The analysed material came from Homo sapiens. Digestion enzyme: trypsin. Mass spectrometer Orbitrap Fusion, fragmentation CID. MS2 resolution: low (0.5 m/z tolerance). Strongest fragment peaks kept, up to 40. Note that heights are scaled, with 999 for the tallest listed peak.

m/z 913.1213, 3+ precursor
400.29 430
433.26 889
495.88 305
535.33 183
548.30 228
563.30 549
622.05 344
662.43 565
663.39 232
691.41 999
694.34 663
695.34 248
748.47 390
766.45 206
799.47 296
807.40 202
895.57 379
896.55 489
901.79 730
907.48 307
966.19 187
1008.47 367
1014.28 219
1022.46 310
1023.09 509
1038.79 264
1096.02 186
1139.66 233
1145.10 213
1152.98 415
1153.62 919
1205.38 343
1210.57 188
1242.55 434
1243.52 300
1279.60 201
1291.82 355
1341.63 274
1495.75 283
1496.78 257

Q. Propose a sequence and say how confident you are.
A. (+229.16)-VSYDLGSGMASVVSNQNHNDGK(+229.16)
How sure: 99%

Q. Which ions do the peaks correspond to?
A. y2 = 433.26, y3 = 548.30, y4 = 662.43, y5 = 799.47, y5(2+) = 400.29, y9 = 1242.55, y9(2+) = 622.05, y10 = 1341.63, y17(2+) = 966.19, y18(2+) = 1022.46, y21(2+) = 1205.38, b4 = 694.34, b5 = 807.40, b8 = 1008.47, b9 = 1139.66, b10 = 1210.57, b13 = 1495.75, b13(2+) = 748.47, b18(2+) = 1038.79, b19(2+) = 1096.02, b20(2+) = 1152.98, b11-H2O = 1279.60, p-H2O(3+) = 907.48, y4 13C = 663.39, b4 13C = 695.34, y9 13C = 1243.52, b13 13C = 1496.78

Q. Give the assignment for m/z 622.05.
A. The ion observed at m/z 622.05 is y9(2+). It represents the last 9 residues (SNQNHNDGK), charge 2+.

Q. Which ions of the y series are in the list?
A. y2, y3, y4, y5, y9, y10, y17, y18 and y21.

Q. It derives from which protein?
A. Laminin subunit alpha-2 (LAMA2, P24043), residues 2400 to 2421.

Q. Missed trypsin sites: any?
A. No missed cleavages.